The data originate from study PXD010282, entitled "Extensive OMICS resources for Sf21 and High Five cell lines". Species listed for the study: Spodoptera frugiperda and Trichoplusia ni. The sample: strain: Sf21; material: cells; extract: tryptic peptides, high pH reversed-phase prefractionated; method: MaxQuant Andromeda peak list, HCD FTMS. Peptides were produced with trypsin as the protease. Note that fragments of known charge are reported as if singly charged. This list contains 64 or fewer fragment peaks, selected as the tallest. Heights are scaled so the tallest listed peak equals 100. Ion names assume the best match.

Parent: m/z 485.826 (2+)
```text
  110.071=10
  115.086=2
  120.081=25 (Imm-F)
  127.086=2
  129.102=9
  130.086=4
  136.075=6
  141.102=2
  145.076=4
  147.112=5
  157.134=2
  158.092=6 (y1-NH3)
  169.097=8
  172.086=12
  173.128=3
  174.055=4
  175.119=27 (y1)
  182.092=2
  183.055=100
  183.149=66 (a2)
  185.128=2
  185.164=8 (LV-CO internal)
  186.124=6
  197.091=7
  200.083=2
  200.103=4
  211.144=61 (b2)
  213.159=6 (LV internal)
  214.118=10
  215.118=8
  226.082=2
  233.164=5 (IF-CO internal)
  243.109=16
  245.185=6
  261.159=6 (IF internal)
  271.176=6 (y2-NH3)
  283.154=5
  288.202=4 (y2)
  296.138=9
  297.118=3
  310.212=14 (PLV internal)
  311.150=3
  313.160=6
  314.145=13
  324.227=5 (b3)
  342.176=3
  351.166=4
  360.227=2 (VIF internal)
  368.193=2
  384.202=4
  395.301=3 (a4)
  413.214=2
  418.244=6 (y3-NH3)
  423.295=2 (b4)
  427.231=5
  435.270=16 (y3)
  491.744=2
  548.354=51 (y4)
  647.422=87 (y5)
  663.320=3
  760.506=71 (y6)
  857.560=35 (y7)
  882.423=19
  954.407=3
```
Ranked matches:
- LPLVIFLR (prob. 0.99)
Modifications: none
Explained intensity: 61%